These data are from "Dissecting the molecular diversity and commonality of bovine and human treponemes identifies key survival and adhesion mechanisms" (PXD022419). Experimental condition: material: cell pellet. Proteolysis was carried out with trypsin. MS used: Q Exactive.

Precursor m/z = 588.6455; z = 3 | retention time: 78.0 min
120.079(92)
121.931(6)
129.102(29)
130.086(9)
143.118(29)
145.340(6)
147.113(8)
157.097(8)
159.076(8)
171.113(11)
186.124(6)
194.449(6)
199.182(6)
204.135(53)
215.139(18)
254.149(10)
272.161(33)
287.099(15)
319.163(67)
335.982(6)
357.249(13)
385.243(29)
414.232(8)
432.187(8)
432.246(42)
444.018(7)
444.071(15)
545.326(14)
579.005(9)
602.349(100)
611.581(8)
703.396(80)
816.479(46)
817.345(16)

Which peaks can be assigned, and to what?
147.113 y1 +K, 204.135 y2 +G, 319.163 y3 +D, 432.246 y4 +L, 545.326 y5 +L, 602.349 y6 +G, 703.396 y7 +T, 816.479 y8 +I, 157.097 b2 +VG, 130.086 y1-17, 414.232 y4-18, 817.345 b10-18, 129.102 a2, 186.124 a3, 143.118 internal GI-28, 159.076 internal AS, 171.113 internal GI, 215.139 internal IT, 254.149 internal ITG-18, 272.161 internal ITG, 287.099 internal GGGD, 385.243 internal GIIT, 120.079 immonium F

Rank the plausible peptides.
VGGGDSFASGIITGLLDGK (prob. 99%)

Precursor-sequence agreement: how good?
m/z (calc) = 588.6440; error = +2.6 ppm.

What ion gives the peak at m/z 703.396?
The ion at m/z 703.396 is y7, corresponding to the last 7 residues (TGLLDGK), charge 1+.

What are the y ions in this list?
y1, y2, y3, y4, y5, y6, y7 and y8.